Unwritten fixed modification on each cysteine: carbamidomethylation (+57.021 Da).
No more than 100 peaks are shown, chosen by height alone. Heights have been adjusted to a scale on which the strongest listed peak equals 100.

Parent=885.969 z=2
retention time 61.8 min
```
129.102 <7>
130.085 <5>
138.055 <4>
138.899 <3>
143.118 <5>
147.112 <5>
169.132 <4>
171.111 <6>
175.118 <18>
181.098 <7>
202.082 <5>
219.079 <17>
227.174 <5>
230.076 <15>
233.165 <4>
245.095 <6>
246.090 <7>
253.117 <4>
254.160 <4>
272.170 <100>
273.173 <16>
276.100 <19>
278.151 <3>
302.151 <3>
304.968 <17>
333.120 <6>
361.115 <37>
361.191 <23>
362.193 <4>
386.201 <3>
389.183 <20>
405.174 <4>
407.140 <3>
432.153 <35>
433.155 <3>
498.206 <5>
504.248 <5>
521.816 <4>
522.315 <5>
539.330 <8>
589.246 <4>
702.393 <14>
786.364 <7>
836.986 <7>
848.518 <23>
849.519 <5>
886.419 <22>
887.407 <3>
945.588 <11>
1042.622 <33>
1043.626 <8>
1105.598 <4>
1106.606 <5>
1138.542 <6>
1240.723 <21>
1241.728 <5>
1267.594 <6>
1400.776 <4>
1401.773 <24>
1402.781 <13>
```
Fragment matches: 147.112 = y1, 848.518 = y8, 1042.622 = y10, 521.816 = y10++, 1240.723 = y12, 230.076 = b2, 361.115 = b3, 432.153 = b4, 129.102 = y1-H2O, 130.085 = y1-NH3, 202.082 = a2, 333.120 = a3, 302.151 = internal-MAV, 433.155 = b4 isotope, 849.519 = y8 isotope, 1043.626 = y10 isotope, 1241.728 = y12 isotope
Rank 1: NDMAVPTPPPPPVLPTK (secure)
Formula: C81H131N19O23S
Monoisotopic mass: 1769.9386 Da
Explained intensity: 32%
Cleavages seen: 7 of 16
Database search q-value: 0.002

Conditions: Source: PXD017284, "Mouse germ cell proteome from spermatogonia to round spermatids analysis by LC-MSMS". The sample was sourced from Mus musculus. Sample details: material: male germ cells; fraction: fraction 3. The digesting enzyme was trypsin. Tandem mass spectra were obtained on Q Exactive HF by means of HCD fragmentation.